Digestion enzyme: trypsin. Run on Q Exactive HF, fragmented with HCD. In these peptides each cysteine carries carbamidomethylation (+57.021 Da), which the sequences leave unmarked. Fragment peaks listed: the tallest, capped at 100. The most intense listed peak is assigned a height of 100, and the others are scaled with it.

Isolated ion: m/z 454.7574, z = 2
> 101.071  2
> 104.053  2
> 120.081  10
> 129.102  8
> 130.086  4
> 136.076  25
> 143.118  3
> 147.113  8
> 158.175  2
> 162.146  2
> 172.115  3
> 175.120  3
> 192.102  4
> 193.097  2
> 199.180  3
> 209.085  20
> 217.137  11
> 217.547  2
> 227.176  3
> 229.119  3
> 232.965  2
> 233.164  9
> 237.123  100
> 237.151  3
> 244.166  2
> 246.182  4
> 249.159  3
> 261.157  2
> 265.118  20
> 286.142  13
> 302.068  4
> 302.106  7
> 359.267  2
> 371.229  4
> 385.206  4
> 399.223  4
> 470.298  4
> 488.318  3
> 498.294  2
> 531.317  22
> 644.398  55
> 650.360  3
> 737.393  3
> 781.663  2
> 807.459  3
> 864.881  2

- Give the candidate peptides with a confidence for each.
  1. TYLGDLVK [99%]

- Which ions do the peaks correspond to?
  147.11 y1, 246.18 y2, 359.27 y3, 531.32 y5, 644.40 y6, 807.46 y7, 265.12 b2, 129.10 y1-H2O, 130.09 y1-NH3, 237.12 a2, 229.12 int. DL, 286.14 int. LGD, 385.21 int. GDLV, 399.22 int. LGDL, 136.08 imm(Y)

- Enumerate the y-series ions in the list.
  y1, y2, y3, y5, y6 and y7.